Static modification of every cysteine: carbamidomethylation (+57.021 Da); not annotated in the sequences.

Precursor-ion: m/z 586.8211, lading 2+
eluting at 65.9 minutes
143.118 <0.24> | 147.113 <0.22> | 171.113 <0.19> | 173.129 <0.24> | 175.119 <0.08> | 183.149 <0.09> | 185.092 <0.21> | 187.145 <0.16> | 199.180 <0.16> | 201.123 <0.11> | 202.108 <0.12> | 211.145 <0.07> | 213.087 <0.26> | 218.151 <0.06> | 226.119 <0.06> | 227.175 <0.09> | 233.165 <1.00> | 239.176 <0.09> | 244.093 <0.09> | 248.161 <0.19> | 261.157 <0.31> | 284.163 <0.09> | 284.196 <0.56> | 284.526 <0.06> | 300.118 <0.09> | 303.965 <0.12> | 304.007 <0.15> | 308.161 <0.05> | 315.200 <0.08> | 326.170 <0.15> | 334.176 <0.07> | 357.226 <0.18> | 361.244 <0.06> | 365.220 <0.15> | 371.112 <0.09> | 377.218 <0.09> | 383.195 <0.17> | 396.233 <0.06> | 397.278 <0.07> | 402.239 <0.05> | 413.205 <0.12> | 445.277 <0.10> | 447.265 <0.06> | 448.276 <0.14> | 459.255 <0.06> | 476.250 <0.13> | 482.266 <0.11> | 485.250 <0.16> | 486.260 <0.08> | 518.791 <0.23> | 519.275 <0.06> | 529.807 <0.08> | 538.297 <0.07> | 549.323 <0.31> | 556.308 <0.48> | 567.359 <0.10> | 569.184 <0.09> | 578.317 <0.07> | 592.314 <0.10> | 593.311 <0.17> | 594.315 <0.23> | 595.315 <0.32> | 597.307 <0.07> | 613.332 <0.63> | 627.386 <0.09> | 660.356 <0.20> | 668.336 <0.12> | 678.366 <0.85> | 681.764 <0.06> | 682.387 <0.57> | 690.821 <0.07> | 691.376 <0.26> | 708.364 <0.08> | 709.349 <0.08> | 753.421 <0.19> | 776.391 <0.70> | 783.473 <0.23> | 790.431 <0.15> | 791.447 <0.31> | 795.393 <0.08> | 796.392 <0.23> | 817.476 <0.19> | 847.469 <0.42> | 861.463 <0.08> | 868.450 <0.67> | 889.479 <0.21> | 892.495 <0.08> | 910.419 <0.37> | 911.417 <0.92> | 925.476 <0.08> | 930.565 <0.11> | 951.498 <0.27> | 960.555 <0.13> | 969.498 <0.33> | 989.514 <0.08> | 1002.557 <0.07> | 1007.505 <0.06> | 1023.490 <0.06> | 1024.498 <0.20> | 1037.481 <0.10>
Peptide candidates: {"DPLGVVM(+15.99)AINK": "highly likely"}
Modified residues: oxidation on M7 | Molecular formula: C51H89N13O16S | Theoretical neutral mass: 1171.6271 Da | Protein: Phosphodiesterase (pde6c, Q6P4P8) | Protein positions: 185-195 | Observed mass: 1171.628 Da
Assigned peaks:
* 147.113 = y1
* 185.092 = a2
* 213.087 = b2
* 261.157 = y2
* 308.161 = b3-18
* 326.170 = b3
* 383.195 = b4
* 445.277 = y4
* 482.266 = b5
* 592.314 = y5
* 627.386 = y6-64
* 691.376 = y6
* 783.473 = y8-64
* 847.469 = y8
* 960.555 = y9

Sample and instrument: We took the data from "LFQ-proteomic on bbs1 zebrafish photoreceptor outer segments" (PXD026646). The sample was obtained from Danio rerio. The proteins were cleaved with trypsin. MS instrument: Q Exactive HF | fragmentation: HCD.